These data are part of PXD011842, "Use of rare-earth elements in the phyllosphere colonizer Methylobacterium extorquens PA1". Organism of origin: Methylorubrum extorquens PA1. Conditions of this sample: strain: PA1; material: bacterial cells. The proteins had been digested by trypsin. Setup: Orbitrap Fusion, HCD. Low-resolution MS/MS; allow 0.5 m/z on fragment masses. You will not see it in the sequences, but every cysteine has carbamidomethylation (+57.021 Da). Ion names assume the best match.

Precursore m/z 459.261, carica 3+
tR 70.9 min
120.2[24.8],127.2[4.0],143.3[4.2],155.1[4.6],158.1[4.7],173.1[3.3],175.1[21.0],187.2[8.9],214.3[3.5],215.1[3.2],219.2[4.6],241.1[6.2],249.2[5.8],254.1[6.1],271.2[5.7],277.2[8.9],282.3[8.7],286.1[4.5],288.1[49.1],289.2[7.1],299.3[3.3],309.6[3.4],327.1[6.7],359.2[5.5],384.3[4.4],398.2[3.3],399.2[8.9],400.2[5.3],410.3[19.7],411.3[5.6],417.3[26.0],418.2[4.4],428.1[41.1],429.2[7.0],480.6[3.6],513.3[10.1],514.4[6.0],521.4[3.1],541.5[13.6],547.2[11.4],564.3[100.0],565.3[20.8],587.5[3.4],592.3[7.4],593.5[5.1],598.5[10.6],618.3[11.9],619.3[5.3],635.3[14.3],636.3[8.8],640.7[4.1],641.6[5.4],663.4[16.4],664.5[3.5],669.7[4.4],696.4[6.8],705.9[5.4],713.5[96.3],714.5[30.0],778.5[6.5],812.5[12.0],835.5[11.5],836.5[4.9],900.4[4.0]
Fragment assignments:
* 175.1 = y1 +R
* 288.1 = y2 +I
* 417.3 = y3 +E
* 564.3 = y4 +F
* 663.4 = y5 +V
* 778.5 = y6 +D
* 835.5 = y7 +G
* 428.1 = b4
* 541.5 = b5 +L
* 598.5 = b6 +G
* 713.5 = b7 +D
* 812.5 = b8 +V
* 158.1 = y1-NH3
* 399.2 = y3-H2O
* 547.2 = y4-NH3
* 410.3 = b4-H2O
* 696.4 = b7-NH3
* 299.3 = a3
* 513.3 = a5
* 120.2 = immonium F
* 429.2 = b4+i
* 565.3 = y4+i
* 664.5 = y5+i
* 714.5 = b7+i
* 836.5 = y7+i
Ranked matches: {"RGLTLGDVFEIR": 0.99}
Monoisotopic mass: 1374.7619 Da
Intensity explained: 72%
Protein match: Formylmethanofuran dehydrogenase subunit C (Mext_1824, A0ABF7PFK3)
Location: 42-53
Protein's organism: Methylorubrum extorquens